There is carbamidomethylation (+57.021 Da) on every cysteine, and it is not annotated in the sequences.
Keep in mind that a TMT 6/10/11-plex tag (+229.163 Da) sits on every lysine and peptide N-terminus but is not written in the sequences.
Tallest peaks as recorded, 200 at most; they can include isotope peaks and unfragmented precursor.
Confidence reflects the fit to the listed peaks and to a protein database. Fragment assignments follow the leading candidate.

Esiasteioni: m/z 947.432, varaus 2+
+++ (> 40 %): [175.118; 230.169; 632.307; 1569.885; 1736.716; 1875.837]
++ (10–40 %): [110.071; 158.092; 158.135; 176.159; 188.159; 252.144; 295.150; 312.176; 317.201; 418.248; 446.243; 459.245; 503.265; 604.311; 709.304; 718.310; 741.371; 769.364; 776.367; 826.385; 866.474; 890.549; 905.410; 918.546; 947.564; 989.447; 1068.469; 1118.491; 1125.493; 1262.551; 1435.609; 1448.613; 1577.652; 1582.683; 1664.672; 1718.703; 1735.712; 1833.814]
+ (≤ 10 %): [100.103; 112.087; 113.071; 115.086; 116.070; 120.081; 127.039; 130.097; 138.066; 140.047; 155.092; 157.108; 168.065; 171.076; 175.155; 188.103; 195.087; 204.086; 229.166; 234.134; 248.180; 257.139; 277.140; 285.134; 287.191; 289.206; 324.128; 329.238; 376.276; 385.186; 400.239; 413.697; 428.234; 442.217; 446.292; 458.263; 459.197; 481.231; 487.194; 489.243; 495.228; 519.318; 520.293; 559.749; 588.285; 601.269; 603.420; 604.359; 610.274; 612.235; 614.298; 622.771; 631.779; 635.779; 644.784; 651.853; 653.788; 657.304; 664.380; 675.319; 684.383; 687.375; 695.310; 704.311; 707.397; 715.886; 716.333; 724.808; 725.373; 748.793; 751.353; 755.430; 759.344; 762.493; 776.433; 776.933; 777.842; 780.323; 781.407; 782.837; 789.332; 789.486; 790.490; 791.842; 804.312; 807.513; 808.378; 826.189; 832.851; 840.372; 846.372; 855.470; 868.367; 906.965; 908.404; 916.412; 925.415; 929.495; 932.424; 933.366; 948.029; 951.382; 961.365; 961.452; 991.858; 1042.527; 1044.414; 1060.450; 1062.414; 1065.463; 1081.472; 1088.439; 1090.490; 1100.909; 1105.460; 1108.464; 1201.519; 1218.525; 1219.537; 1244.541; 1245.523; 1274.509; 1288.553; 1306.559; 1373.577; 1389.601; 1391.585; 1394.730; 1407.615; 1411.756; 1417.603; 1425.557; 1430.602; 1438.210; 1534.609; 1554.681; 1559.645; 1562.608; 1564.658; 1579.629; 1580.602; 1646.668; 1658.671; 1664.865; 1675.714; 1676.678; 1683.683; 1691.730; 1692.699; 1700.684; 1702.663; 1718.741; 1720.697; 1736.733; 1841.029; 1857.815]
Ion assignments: imm. H = 110.071; imm. R-NH3 = 112.087; imm. F = 120.081; y1-H2O = 157.108; y1-NH3 = 158.092; y1 = 175.118; HG internal = 195.087; whole tag = 230.169; FH-CO internal = 257.139; FH internal = 285.134; a1 = 289.206; y2-NH3 = 295.150; y2 = 312.176; b1 = 317.201; GEH internal = 324.128; a2 = 418.248; b2-H2O = 428.234; y3-NH3 = 442.217; b2 = 446.243; y3 = 459.245; EHGY internal = 487.194; b7^2 = 495.228; b3 = 503.265; b8^2 = 559.749; y4 = 588.285; b9-H2O^2 = 601.269; a4 = 604.311; b9^2 = 610.274; b4-H2O = 614.298; y10-H2O^2 = 622.771; y10^2 = 631.779; b4 = 632.307; b10-H2O^2 = 644.784; b10^2 = 653.788; y5-H2O = 657.304; y5 = 675.319; b11-H2O^2 = 709.304; b11^2 = 718.310; y12^2 = 724.808; a5 = 741.371; b5-H2O = 751.353; y6-NH3 = 759.344; b5 = 769.364; y6 = 776.367; y13-H2O^2 = 780.323; b12-H2O^2 = 782.837; y13^2 = 789.332; b12^2 = 791.842; b6-H2O = 808.378; b6 = 826.385; y7 = 905.410; a7 = 961.452; b7 = 989.447; y8 = 1068.469; a8 = 1090.490; y9-NH3 = 1108.464; b8 = 1118.491; y9 = 1125.493; b9-H2O = 1201.519; b9 = 1219.537; y10-H2O = 1244.541; y10-NH3 = 1245.523; y10 = 1262.551; b10-H2O = 1288.553; b10 = 1306.559; y11-H2O = 1373.577; y11 = 1391.585; a11 = 1407.615; b11-H2O = 1417.603; y12-H2O = 1430.602; b11 = 1435.609; y12 = 1448.613; a12 = 1554.681; y13-H2O = 1559.645; b12-H2O = 1564.658; y13 = 1577.652; b12 = 1582.683
Best candidate: SEGEHGYETSEFHR
Probability correct: 99%
Not ruled out: -
Molecular formula: C78[13C]4H117N22[15N]O29 | Backbone bonds with an ion: 13 of 13 | Protein: SHSP domain-containing protein (NEMVEDRAFT_v1g129111, A7SRS3) | Observed mass: 1892.849 Da | Residues whose order the peaks leave open: none

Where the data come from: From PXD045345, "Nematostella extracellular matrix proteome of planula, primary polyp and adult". Sample species: Nematostella vectensis. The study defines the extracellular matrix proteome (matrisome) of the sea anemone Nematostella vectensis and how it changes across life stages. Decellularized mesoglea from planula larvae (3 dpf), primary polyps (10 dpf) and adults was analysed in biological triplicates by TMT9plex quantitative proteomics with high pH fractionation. The sample: material: decellularized mesoglea (extracellular matrix). For digestion, trypsin was used. What were the spectra measured on? Q Exactive.